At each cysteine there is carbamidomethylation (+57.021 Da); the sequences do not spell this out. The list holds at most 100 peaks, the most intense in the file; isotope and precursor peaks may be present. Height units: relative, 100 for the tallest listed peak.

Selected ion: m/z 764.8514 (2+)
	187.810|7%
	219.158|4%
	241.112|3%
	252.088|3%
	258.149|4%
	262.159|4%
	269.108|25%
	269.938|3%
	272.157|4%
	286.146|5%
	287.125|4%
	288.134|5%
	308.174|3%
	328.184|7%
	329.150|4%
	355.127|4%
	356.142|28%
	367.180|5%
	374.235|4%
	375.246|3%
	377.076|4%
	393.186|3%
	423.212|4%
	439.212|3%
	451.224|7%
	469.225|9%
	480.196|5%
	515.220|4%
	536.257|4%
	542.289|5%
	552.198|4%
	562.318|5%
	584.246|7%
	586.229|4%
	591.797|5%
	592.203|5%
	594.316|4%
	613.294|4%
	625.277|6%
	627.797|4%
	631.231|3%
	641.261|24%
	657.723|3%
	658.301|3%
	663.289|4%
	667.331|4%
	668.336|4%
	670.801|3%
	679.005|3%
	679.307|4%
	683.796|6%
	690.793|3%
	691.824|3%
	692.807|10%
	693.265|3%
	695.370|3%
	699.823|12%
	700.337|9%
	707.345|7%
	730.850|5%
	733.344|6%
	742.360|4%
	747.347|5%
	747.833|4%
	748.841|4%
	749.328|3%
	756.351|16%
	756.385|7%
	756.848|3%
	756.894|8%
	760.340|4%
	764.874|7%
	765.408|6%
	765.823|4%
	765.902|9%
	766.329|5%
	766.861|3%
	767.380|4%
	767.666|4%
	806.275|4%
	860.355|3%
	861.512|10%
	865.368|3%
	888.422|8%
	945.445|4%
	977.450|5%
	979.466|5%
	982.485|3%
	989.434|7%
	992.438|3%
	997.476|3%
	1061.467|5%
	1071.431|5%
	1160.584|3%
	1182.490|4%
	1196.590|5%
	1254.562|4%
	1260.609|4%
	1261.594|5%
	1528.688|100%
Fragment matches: 374.235 -> y3, 594.316 -> y5, 888.422 -> y7, 945.445 -> y8, 1260.609 -> y11, 269.108 -> b2, 356.142 -> b3, 469.225 -> b4, 584.246 -> b5, 641.261 -> b6, 241.112 -> a2, 756.351 -> p-NH3(2+), 1528.688 -> p, 756.848 -> p-NH3(2+)+i
Putative peptide: MHSLN[+0.9840]GYMYGNLK (firm, 98%)
Formula: C67H101N17O20S2 | Precursor mass error: +2.1 ppm | Explained intensity: 37% | Cleavages seen: 7 of 12 | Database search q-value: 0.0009 | Precursor neutral mass: 1527.688 Da | Order taken from the database: M1-H2, Y7-M8, Y9-G10, N11-K13

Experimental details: Sample conditions: extract: PBS wash with protease inhibitors. The protein sample was treated with trypsin for digestion. The instrument used was timsTOF Pro.